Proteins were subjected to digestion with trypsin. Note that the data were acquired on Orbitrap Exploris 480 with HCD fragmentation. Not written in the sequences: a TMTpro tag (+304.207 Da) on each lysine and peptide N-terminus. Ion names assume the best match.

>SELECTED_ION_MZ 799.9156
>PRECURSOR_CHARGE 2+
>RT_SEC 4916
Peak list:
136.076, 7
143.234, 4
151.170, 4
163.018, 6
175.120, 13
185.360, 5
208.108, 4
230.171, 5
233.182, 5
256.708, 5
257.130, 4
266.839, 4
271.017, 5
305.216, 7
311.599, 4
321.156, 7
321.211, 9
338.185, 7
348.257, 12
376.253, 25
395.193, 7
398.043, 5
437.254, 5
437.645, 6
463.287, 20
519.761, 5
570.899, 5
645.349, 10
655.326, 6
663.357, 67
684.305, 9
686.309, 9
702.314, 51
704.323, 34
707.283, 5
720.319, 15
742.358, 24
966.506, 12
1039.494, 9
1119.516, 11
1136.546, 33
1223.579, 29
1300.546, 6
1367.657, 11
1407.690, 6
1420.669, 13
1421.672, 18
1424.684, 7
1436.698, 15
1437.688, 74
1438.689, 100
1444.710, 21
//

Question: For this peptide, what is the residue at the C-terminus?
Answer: Arginine, R.

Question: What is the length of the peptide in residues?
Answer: Residue count: 12.

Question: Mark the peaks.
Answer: 136.076: Y immonium, 175.120: y1, 305.216: tag ion, 321.156: y2-NH3, 338.185: y2, 348.257: a1, 376.253: b1, 395.193: internal PPAE, 437.254: y3, 463.287: b2, 655.326: y5, 742.358: y6, 1039.494: y9, 1119.516: y10-NH3, 1136.546: y10, 1223.579: y11

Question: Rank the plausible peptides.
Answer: ASPPAESMSVYR - secure